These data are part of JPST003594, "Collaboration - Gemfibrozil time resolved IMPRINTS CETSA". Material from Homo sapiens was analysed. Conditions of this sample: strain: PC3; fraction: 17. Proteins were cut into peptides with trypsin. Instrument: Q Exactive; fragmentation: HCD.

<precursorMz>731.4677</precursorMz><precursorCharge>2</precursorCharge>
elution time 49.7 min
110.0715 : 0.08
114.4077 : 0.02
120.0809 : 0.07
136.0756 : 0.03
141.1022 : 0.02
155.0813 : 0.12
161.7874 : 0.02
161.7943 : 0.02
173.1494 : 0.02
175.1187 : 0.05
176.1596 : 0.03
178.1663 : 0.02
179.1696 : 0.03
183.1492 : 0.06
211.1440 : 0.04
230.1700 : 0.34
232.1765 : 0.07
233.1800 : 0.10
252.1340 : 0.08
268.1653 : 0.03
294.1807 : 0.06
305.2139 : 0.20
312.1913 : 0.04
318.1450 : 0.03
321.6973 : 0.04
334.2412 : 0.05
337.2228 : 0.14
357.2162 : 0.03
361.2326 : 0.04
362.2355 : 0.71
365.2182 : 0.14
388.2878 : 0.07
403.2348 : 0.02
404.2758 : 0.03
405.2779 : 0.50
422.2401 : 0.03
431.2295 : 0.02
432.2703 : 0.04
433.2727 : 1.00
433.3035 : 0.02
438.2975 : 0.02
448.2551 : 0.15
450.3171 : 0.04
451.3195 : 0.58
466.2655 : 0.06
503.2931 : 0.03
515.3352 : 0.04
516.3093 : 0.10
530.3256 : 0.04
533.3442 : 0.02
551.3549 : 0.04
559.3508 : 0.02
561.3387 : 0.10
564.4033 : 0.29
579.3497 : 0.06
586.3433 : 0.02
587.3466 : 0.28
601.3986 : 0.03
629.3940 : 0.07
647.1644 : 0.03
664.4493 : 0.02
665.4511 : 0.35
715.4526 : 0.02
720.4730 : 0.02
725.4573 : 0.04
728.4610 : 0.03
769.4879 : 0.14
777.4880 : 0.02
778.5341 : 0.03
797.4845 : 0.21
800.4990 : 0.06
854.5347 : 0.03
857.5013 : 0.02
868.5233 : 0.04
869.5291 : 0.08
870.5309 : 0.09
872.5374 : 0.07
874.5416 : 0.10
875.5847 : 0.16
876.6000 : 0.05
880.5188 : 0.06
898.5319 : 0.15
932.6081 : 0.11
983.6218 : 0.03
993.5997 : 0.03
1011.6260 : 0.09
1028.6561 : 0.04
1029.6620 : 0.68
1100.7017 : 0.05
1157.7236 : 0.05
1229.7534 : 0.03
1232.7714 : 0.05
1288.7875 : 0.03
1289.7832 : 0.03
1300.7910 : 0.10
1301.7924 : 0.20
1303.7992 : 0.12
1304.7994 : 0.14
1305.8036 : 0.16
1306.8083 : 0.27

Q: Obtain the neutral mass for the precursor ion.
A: 1460.921 Da, obtained as 2 × (m/z − 1.00728).

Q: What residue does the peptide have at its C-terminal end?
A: Lysine (K).

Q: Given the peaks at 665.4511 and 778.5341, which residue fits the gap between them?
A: Observed 113.0830, residue mass 113.0841, matched to leucine or isoleucine (L/I).

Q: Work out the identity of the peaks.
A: 451.32 = y1, 564.40 = y2, 665.45 = y3, 778.53 = y4, 875.58 = y5, 438.30 = y5++, 932.61 = y6, 1029.66 = y7, 515.34 = y7++, 1100.70 = y8, 362.24 = b1, 433.27 = b2, 530.33 = b3, 587.35 = b4, 797.48 = b6, 898.53 = b7, 880.52 = b7-H2O, 993.60 = b8-H2O, 334.24 = a1, 405.28 = a2, 559.35 = a4, 769.49 = a6, 870.53 = a7, 155.08 = int(PG), 183.15 = int(PL-CO), 211.14 = int(PL), 252.13 = int(PGP), 268.17 = int(GPL), 294.18 = int(PLT-H2O), 312.19 = int(PLT), 365.22 = int(PGPL), 466.27 = int(PGPLT), 579.35 = int(PGPLTL), 305.21 = intact tag

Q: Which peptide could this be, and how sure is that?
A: (tmtpro)-GAPGPLTLK(tmtpro) (prob. 0.99)

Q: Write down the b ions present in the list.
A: b1, b2, b3, b4, b6 and b7.